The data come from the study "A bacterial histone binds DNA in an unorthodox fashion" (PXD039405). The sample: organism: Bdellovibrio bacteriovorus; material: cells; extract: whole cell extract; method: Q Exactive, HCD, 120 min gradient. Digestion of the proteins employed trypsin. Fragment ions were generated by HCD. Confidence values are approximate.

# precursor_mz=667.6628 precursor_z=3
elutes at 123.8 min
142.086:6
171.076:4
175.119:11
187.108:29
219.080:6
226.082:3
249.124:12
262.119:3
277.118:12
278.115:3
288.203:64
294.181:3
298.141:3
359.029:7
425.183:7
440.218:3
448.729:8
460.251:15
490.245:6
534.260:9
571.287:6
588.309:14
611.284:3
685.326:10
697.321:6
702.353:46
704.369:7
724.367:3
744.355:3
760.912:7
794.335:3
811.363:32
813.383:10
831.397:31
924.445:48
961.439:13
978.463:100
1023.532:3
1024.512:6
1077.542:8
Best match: AEK(+58.01)FYNLVFENQGDLR
ID confidence: favoured
Runners-up: none found
Precursor neutral mass: 1999.967 Da
Identified fragments: y8 at 978.463, y2 at 288.203, b7 at 924.445, y6 at 702.353, b6 at 811.363, y7 at 831.397, y4 at 460.251, y5 at 588.309, y8-NH3 at 961.439, internal FE-CO at 249.124, internal FE at 277.118, y1 at 175.119, y7-H2O at 813.383, y6-NH3 at 685.326, b4 at 534.260, y9 at 1077.542, internal FYN at 425.183, b5 at 697.321, y5-NH3 at 571.287, internal K(+58.01)FYN at 611.284, internal YN at 278.115, b6-NH3 at 794.335